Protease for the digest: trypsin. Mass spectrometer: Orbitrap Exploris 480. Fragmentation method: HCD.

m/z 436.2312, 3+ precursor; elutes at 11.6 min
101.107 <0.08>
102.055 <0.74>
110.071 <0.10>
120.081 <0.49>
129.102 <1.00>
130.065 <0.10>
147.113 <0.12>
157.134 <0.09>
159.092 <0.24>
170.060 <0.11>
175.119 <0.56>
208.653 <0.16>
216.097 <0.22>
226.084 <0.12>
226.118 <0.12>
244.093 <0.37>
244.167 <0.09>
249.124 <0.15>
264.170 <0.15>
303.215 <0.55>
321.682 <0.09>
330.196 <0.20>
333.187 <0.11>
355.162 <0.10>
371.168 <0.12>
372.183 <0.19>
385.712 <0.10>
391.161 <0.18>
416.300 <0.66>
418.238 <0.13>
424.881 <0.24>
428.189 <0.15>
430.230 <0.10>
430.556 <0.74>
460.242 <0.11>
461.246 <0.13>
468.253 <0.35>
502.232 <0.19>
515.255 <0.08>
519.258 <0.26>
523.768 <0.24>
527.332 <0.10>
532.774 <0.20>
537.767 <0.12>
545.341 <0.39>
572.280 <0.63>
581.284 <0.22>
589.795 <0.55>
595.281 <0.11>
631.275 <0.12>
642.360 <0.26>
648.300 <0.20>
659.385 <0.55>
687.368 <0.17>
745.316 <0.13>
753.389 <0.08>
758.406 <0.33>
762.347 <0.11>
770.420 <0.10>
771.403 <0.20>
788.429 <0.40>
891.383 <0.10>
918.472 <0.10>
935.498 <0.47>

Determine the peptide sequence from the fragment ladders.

Precursor at m/z 436.2312 and 3+, hence neutral mass 1305.672 Da.

For the y series, read from the C-terminus and start from water plus a proton (19.018):
y1 175.119: +156.101 = R
y2 303.215: +128.096 = K
y3 416.300: +113.085 = L/I
y4 545.341: +129.041 = E
y5 659.385: +114.044 = N
y6 788.429: +129.044 = E
y7 935.498: +147.069 = F
End of the y ladder to MH+: 371.18 = a gap that this step does not resolve

Take a proton (1.007) as the start and read the b series from the N-terminus:
b(n) 519.258: +518.251 = a gap that this step does not resolve
b(n) 648.300: +129.042 = E
b(n) 762.347: +114.047 = N
b(n) 891.383: +129.036 = E
What is left from the last b ion to MH+ less water: 397.29 = a gap that this step does not resolve

From these steps alone: [371.18]FENELKR. L is written for L/I.

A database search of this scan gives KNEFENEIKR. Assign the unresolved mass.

371.18 Da is KNE, whose residues add up to 371.180.
Whole peptide: calculated 1305.668 Da, measured 1305.672.

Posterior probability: 99%
Peak assignments: 101.11: a1 | 102.06: immonium E | 120.08: immonium F | 175.12: y1 | 208.65: y3(2+) | 216.10: internal-NE-CO | 226.08: internal-NE-H2O | 226.12: b2-NH3 | 244.09: internal-NE | 264.17: y4-H2O(2+) | 303.22: y2 | 321.68: y5-NH3(2+) | 330.20: y5(2+) | 355.16: b3-NH3 | 385.71: y6-H2O(2+) | 391.16: internal-NEF | 416.30: y3 | 430.23: precursor-H2O(3+) | 430.56: precursor-NH3(3+) | 468.25: y7(2+) | 502.23: b4-NH3 | 519.26: b4 | 523.77: y8-H2O(2+) | 527.33: y4-H2O | 532.77: y8(2+) | 545.34: y4 | 581.28: y9-NH3(2+) | 589.80: y9(2+) | 631.28: b5-NH3 | 642.36: y5-NH3 | 648.30: b5 | 659.39: y5 | 745.32: b6-NH3 | 762.35: b6 | 770.42: y6-H2O | 771.40: y6-NH3 | 788.43: y6 | 891.38: b7 | 918.47: y7-NH3 | 935.50: y7